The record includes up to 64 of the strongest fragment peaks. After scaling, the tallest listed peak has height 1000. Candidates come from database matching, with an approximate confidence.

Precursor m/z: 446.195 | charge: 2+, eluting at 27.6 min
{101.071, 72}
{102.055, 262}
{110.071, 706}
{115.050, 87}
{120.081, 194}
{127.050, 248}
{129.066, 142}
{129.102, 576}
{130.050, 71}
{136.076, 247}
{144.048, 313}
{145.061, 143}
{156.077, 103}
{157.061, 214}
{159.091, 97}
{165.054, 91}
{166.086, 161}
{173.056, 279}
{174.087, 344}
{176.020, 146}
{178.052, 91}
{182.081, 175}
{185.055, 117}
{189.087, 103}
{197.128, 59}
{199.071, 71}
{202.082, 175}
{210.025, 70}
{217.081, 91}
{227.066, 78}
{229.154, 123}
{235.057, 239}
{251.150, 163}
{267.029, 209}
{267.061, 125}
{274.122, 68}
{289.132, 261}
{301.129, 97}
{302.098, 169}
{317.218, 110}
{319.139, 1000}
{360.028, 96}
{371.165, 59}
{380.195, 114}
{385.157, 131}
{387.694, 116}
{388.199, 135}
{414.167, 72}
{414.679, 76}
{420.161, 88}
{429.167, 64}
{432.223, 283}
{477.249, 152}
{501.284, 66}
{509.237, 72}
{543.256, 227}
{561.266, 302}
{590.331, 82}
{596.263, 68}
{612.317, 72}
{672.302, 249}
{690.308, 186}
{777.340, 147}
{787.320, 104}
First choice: NSEEIHY
Assignment confidence: 99%
Modifications: none; Molecular formula: C38H54N10O15; Intensity explained: 43%; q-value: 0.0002; Source protein: Dihydroxyacetone phosphate acyltransferase (GNPAT, O15228); Protein positions: 77-83
Assigned peaks:
* 182.081 = y1
* 319.139 = y2
* 432.223 = y3
* 561.266 = y4
* 690.308 = y5
* 777.340 = y6
* 202.082 = b2
* 301.129 = y2-H2O
* 543.256 = y4-H2O
* 672.302 = y5-H2O
* 185.055 = b2-NH3
* 174.087 = a2
* 380.195 = int. EIH
* 509.237 = int. EEIH
* 102.055 = imm E
* 110.071 = imm H
* 136.076 = imm Y

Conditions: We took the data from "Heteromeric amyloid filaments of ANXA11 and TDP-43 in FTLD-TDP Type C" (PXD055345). Species of origin: Homo sapiens. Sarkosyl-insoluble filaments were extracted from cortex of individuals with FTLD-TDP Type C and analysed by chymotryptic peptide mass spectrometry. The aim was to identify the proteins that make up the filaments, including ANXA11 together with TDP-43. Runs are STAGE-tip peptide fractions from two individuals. The sample: material: prefrontal cortex, sarkosyl-insoluble filament extract; clinical group: FTLD-TDP type C; extract: sarkosyl-insoluble, chymotrypsin digest; fraction: 1. The digest was prepared with chymotrypsin. Fragment spectra were generated by HCD and measured on Q Exactive Plus.